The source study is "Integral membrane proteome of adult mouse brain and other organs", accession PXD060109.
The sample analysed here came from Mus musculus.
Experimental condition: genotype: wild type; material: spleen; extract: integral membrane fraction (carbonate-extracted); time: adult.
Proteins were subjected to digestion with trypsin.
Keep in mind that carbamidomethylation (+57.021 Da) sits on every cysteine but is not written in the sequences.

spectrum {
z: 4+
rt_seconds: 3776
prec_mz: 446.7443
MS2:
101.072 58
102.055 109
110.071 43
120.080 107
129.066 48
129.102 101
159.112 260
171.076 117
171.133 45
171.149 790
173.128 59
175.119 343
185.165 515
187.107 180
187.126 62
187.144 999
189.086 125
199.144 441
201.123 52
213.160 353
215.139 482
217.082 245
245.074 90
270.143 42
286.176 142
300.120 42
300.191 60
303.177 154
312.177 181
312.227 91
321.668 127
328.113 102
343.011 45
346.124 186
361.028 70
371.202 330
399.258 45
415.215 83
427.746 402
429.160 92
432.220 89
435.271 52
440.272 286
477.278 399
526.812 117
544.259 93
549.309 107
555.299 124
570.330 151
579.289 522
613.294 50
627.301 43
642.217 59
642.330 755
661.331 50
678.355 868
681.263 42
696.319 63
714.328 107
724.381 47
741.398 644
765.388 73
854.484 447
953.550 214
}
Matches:
* VVTDETSVVLVSDKHR, probability 0.99
Theoretical neutral mass: 1782.9476 Da | Explained intensity: 67% | Cleavages seen: 14 of 15 | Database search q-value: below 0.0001 | Source protein: Ankyrin-1 (Ank1, Q02357) | Protein positions: 784-799 | Organism: Mus musculus | Observed mass: 1782.948 Da
Peak assignments: 102.055 (immonium E), 110.071 (immonium H), 159.112 (int SV-28), 171.076 (int TS-18), 171.149 (a2), 173.128 (int VT-28), 175.119 (y1), 185.165 (int VL-28), 187.107 (int SV), 189.086 (int TS), 199.144 (b2), 201.123 (int VT), 213.160 (int VL), 217.082 (int TD), 245.074 (int DE), 286.176 (int SVV), 300.191 (b3), 312.177 (y2), 312.227 (int VVL), 321.668 (y5^2), 328.113 (int TDE-18), 346.124 (int TDE), 371.202 (y6^2), 399.258 (int SVVL), 415.215 (b4), 427.746 (y7^2), 440.272 (y3), 477.278 (y8^2), 526.812 (y9^2), 544.259 (b5), 555.299 (y4), 570.330 (y10^2), 627.301 (b6-18), 642.330 (y5), 714.328 (b7-18), 741.398 (y6), 854.484 (y7), 953.550 (y8)
Likely co-fragmented peptide: KICTASENFLR/3 at m/z 446.90, with 435.271 (y3), 549.309 (y4), 661.331 (b6), 678.355 (y5), 765.388 (y6)